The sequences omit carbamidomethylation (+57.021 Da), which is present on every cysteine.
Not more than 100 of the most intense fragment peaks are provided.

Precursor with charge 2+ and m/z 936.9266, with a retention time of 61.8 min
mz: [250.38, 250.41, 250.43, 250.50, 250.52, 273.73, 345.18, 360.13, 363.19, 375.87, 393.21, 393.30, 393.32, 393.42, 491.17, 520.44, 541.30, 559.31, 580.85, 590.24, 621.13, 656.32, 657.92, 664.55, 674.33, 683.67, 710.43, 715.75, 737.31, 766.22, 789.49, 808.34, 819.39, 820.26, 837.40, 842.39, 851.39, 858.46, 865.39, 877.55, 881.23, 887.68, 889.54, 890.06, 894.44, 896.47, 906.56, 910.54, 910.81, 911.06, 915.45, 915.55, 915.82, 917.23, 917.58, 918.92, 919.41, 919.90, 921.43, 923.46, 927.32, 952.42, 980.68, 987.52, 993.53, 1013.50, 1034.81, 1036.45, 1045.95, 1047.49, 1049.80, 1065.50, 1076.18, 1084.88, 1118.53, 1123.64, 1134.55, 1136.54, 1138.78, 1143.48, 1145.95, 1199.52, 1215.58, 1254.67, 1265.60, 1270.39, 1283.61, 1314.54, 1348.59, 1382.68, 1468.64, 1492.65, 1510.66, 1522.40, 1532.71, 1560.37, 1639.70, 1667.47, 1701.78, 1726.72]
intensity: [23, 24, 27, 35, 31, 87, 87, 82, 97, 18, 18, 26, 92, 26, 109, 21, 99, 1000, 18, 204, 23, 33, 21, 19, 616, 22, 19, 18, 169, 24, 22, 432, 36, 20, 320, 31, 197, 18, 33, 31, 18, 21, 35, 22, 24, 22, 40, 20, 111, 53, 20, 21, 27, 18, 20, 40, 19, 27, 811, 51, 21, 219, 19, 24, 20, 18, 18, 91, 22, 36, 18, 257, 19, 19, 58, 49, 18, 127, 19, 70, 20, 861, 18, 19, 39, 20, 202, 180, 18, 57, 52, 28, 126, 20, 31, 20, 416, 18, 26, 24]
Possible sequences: {"[Carbamyl]-QMGMVFALDYDPVESK": "90%"}
PTMs: carbamylation on the N-terminus
Theoretical neutral mass: 1871.8434 Da
Precursor mass error: -2.5 ppm
Share of listed intensity explained: 79%
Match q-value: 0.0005
Protein match: Pro-epidermal growth factor (Egf, P01132)
Organism: Mus musculus
Observed mass: 1871.839 Da
Identified fragments: 345.18 y3-H2O, 360.13 b3, 363.19 y3, 491.17 b4, 541.30 y5-H2O, 559.31 y5, 590.24 b5, 656.32 y6-H2O, 674.33 y6, 737.31 b6, 808.34 b7, 819.39 y7-H2O, 837.40 y7, 842.39 y15-H2O++, 851.39 y15++, 921.43 b8, 952.42 y8, 1036.45 b9, 1047.49 y9-H2O, 1065.50 y9, 1118.53 y10-H2O, 1136.54 y10, 1199.52 b10, 1265.60 y11-H2O, 1283.61 y11, 1314.54 b11, 1382.68 y12, 1492.65 b13-H2O, 1510.66 b13, 1639.70 b14, 1701.78 y15, 1726.72 b15

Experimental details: Taxonomy: Mus musculus. Conditions of this sample: genotype: humanized sickle cell disease (Townes); material: urinary exosomes. Proteins were digested with trypsin. Run on LTQ Orbitrap, fragmented with CID.